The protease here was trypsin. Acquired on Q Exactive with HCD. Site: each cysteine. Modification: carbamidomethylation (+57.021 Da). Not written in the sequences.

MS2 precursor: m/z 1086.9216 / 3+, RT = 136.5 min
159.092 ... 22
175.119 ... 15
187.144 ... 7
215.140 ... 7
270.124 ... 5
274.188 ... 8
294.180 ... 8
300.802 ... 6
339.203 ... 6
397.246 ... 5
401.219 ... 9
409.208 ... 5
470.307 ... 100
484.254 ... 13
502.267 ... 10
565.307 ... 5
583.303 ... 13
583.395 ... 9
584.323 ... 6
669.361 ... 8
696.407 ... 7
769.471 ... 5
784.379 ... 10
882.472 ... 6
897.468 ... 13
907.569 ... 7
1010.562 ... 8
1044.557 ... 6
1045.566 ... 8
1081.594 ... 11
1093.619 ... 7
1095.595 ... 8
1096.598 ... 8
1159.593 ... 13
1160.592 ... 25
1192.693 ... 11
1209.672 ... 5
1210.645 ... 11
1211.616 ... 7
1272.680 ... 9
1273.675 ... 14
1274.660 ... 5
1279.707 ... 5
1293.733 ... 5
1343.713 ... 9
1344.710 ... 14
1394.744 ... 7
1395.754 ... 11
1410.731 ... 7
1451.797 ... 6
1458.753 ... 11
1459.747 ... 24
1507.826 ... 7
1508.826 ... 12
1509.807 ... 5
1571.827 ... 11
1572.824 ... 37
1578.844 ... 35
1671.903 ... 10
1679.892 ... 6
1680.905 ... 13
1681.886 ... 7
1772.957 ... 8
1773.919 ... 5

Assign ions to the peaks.
y14+ (1578.84), y24-H2O++ (1273.68), y7+ (897.47), b16+ (1680.91), b11+ (1192.69), y9+ (1081.59), y10+ (1210.65), y6+ (784.38), y5+ (669.36), y2+ (294.18), y8+ (1010.56), b10+ (1093.62), y12+ (1410.73), b8+ (907.57), y15+ (1679.89), b3-H2O+ (339.20), b14+ (1451.80), y3+ (409.21), b12+ (1293.73)

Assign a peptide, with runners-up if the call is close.
KEVLPQLVDAVTSAQTPASLEAILDFLDFK
Conf.: almost certain, 99%
Looks chimeric with: TLWTVLDAIDQM(+15.99)WLPVVR [z=2] - y1+ (175.12), b2+ (215.14), y2+ (274.19), b3+ (401.22), y4+ (470.31), b4+ (502.27), y5+ (583.40), y6+ (769.47), y8+ (1044.56), y9+ (1159.59), y10+ (1272.68), y11+ (1343.71), y13+ (1571.83)